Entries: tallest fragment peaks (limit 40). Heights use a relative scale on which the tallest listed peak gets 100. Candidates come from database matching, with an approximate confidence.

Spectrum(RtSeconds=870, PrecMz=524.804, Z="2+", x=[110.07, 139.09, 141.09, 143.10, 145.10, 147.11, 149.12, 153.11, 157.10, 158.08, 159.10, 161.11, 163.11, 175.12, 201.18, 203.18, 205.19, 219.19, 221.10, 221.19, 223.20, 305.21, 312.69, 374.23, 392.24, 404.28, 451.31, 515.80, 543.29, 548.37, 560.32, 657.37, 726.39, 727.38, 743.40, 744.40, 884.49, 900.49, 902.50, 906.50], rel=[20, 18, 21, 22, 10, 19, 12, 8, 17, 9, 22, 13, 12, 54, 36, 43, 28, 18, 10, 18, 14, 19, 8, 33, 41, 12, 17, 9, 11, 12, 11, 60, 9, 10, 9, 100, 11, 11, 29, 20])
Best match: [iTRAQ8plex]-SPNGTIR
Confidence in the match: highly likely, 90%
Modifications: an iTRAQ 8-plex tag on the N-terminus; Chemical formula: C37[13C]7H77N14[15N]O14; Calculated monoisotopic mass: 1047.5980 Da; Explained intensity: 23%; Bonds covered: 3 of 6; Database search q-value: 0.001; Order taken from the database: N3-I6
Peak labels: 657.37 -> y6, 175.12 -> y1, 392.24 -> b1, 543.29 -> y5-NH3, 560.32 -> y5, 515.80 -> precursor-H2O 2+, 743.40 -> b5-H2O

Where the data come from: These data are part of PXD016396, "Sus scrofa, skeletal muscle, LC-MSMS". Biological source: Sus scrofa domesticus. Sample details: run type: fraction series; strain: Duroc x Landrace x Large White crossbred; material: longissimus dorsi skeletal muscle; multiplexed diets: control (1.31% lysine), lysine deficiency (0.83% lysine), lysine rescue, pooled reference; fraction: 12. The digest was prepared with trypsin. Measured on Orbitrap Fusion (HCD).